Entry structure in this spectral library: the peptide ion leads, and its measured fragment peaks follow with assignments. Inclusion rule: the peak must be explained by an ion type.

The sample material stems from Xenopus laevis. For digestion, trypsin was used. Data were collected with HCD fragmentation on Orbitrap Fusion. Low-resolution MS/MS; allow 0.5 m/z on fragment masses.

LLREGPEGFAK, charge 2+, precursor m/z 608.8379
120.17 24 F immonium
129.12 88 y1-H2O
147.10 100 y1
199.19 27 a2
218.17 98 y2
227.22 19 b2
365.22 14 y3 or b3-H2O
383.22 19 b3
422.24 40 y4
552.41 18 y10^2+
569.37 22 b5
600.01 38 precursor-H2O^2+
705.35 15 y7
767.42 12 a7
795.38 48 b7
796.36 22 b7 isotope
834.32 14 y8
835.36 14 b8-NH3
852.44 90 b8
853.43 41 b8 isotope
999.49 75 b9
1070.52 67 b10
ID confidence: 99%

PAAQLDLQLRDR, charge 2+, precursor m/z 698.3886
141.06 24 a2
169.07 41 b2
175.03 100 y1
240.16 38 b3
368.09 30 b4
400.83 41 y6^2+
428.18 12 y3-H2O
481.22 15 b5
596.23 58 b6
597.23 20 b6 isotope
614.79 30 y10^2+
681.30 26 a7
800.37 49 y6
801.38 24 y6 isotope
837.36 20 b8
898.37 15 y7-NH3
1028.43 12 y8
1106.57 12 b10
1210.48 17 y10-NH3
1211.60 14 y10-NH3 isotope
1221.46 64 b11
1222.52 57 b11 isotope
1281.60 15 y11-NH3
ID confidence: 99%

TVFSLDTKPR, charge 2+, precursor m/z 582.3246
120.17 6 F immonium
173.04 100 a2
175.03 6 y1
201.05 45 b2
272.08 12 y2
330.19 5 b3-H2O
348.17 8 b3
365.17 11 y6^2+
408.76 15 y7^2+
482.32 51 y8^2+
501.23 27 y4
502.26 11 y4 isotope
616.27 29 y5
617.24 14 y5 isotope
729.33 20 y6
730.37 9 y6 isotope
816.35 46 y7
817.32 27 y7 isotope
864.36 20 a8
945.36 5 y8-H2O
963.41 92 y8
964.42 60 y8 isotope
ID confidence: 99%